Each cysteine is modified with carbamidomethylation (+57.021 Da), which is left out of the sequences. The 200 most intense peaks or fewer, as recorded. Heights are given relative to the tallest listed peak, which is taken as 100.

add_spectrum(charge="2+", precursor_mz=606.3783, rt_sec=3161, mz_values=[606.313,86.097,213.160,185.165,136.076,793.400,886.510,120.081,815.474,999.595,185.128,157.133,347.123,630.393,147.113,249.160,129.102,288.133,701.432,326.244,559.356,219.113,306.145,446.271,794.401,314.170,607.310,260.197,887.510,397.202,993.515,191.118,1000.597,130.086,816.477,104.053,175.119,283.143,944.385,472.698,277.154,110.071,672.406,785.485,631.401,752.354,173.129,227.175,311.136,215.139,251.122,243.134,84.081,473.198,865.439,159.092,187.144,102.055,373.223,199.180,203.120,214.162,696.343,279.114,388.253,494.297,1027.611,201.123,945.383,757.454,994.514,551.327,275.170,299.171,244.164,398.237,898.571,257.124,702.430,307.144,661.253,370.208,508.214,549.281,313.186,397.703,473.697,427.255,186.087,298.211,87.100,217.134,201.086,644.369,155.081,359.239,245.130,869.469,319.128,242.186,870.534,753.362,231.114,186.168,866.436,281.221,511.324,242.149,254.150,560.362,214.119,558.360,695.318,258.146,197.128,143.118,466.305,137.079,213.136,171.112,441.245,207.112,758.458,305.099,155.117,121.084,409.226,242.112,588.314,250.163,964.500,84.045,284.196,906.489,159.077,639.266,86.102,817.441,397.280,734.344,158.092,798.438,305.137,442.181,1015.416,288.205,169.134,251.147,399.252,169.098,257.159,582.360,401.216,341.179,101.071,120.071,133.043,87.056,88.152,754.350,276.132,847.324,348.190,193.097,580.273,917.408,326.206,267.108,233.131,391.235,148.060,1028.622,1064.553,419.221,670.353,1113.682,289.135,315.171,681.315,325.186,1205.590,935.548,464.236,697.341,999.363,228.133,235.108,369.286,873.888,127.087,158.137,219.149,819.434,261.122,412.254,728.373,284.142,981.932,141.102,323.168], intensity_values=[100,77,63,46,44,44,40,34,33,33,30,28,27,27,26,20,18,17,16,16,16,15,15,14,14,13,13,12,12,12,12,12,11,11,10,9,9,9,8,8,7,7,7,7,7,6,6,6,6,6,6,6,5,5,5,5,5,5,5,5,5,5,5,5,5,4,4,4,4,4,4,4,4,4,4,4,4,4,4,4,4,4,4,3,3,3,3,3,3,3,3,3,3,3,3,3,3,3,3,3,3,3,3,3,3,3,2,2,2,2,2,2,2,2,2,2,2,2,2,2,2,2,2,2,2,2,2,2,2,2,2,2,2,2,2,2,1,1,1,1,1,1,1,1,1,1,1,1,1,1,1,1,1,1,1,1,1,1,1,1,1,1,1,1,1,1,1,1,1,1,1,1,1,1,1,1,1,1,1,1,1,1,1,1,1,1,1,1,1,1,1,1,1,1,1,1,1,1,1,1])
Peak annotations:
* 175.119 = y1 +R
* 288.205 = y2 +L
* 359.239 = y3 +A
* 446.271 = y4 +S
* 559.356 = y5 +I
* 630.393 = y6 +A
* 701.432 = y7 +A
* 815.474 = y8 +N
* 886.510 = y9 +A
* 999.595 = y10 +L
* 213.160 = b2 +VL
* 326.244 = b3 +L
* 397.280 = b4 +A
* 511.324 = b5 +N
* 582.360 = b6 +A
* 158.092 = y1-17
* 494.297 = b5-17
* 185.165 = a2
* 369.286 = a4
* 257.124 = internal ANA
* 298.211 = internal LLA
* 299.171 = internal LAN
* 370.208 = internal LANA
* 412.254 = internal LLAN
* 86.097 = L/I immonium
* 87.056 = N immonium
* 87.100 = L/I immonium 13C
* 186.168 = a2 13C
* 214.162 = b2 13C
* 560.362 = y5 13C
* 631.401 = y6 13C
* 702.430 = y7 13C
* 816.477 = y8 13C
* 887.510 = y9 13C
* 1000.597 = y10 13C
Putative peptide: VLLANAAISALR
Assignment confidence: 99%
Precursor mass error: +1.9 ppm
Intensity explained: 35%
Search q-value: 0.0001
Source protein: Uncharacterized protein (PSYICH_LOCUS5822, A0A9P0CK48)
Position in protein: 64-75
Measured neutral mass: 1210.742 Da
Residues the ladder does not order: V1-L2
Another precursor seems to contribute: LAEIINAVIQK (2+, m/z 606.37): y1 147.113, b2 185.128, y2 275.170, b3 314.170, y3 388.253, b4 427.255, y5 558.360, y6 672.406, y7 785.485, y8 898.571, y9 1027.611

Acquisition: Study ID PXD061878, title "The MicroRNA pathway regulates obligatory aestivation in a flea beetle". The sample was sourced from Psylliodes chrysocephalus. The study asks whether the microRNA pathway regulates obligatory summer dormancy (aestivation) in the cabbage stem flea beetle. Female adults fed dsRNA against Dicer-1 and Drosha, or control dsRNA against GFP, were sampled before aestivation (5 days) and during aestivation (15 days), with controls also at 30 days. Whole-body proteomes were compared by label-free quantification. Proteins were subjected to digestion with trypsin. Acquired on Q Exactive with HCD.